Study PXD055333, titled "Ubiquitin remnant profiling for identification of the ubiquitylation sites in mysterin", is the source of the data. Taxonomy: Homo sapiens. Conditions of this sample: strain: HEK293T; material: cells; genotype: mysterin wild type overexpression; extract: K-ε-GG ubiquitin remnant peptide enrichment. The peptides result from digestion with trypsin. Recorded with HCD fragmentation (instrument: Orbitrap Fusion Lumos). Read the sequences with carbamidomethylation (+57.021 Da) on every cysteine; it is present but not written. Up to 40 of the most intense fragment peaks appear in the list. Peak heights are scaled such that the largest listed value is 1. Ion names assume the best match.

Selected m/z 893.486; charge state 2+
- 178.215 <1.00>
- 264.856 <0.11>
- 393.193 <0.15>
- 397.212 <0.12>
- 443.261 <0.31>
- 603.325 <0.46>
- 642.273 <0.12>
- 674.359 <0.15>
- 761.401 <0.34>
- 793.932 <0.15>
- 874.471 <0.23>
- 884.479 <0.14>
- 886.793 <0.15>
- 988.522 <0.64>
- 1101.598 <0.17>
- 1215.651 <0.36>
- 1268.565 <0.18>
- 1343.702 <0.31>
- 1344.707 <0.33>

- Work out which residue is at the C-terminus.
  It is arginine (R).

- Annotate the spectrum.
    393.193 y3 +MSR
  603.325 y5 +PI
  674.359 y6 +A
  761.401 y7 +S
  874.471 y8 +L
  988.522 y9 +N
  1101.598 y10 +I
  1215.651 y11 +N
  1343.702 y12 +Q
  443.261 b3 +SLK[GG]
  884.479 parent-H2O^2
  1344.707 y12 isotope

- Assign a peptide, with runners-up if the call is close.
  SLK[GG]QNINLSAPIMSR
Est. probability: 99%

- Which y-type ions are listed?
  y3, y5, y6, y7, y8, y9, y10, y11 and y12.